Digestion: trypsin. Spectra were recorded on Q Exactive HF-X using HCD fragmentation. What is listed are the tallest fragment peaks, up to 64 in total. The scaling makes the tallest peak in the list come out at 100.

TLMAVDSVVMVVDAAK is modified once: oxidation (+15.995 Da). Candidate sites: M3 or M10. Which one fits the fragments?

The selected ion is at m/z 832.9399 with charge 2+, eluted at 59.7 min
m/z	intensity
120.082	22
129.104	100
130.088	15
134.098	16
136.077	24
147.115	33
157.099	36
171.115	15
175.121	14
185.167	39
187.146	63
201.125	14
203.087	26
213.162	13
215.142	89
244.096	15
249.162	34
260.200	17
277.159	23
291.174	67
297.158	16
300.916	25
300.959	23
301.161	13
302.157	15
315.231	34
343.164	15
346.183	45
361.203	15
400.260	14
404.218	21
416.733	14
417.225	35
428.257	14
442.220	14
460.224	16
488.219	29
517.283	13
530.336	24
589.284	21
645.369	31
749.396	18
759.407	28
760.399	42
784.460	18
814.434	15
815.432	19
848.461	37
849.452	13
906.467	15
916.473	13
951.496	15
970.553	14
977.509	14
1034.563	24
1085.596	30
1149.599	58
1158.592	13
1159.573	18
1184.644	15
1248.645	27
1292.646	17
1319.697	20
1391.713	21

The modification is placed on M10, which gives TLMAVDSVVM(+15.99)VVDAAK. A fit to b3 at 346.183, y8 at 848.461 and y11 at 1149.599 is obtained with M10 and not with M3.

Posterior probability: 0.90
Peak labels: y1-H2O = 129.104 | y1-NH3 = 130.088 | y1 = 147.115 | a2 = 187.146 | y2-NH3 = 201.125 | b2 = 215.142 | int. MAV = 302.157 | b3 = 346.183 | y4 = 404.218 | b4 = 417.225 | y7 = 749.396 | y8-CH4SO = 784.460 | y8 = 848.461 | b9 = 916.473 | y10 = 1034.563 | y11-CH4SO = 1085.596 | y11 = 1149.599 | y12 = 1248.645 | y13 = 1319.697